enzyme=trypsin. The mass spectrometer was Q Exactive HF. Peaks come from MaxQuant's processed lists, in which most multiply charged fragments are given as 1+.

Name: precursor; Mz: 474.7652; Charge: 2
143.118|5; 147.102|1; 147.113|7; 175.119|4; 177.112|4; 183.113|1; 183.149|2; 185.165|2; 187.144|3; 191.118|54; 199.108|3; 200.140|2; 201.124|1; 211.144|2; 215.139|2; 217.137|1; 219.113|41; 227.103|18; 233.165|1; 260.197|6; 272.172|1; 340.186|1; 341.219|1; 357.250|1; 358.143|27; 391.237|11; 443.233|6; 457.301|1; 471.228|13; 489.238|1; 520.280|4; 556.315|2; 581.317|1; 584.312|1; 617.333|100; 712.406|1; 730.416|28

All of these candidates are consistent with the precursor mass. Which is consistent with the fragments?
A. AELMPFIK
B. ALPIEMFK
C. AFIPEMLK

It is C, AFIPEMLK.

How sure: near certain, 99%
Matched peaks:
147.113,y1 +K
260.197,y2 +L
391.237,y3 +M
520.280,y4 +E
617.333,y5 +P
730.416,y6 +I
219.113,b2 +AF
712.406,y6-H2O
191.118,a2
183.149,int(IP-CO)
199.108,int(PE-CO)
211.144,int(IP)
227.103,int(PE)
340.186,int(IPE)
358.143,int(PEM)
471.228,int(IPEM)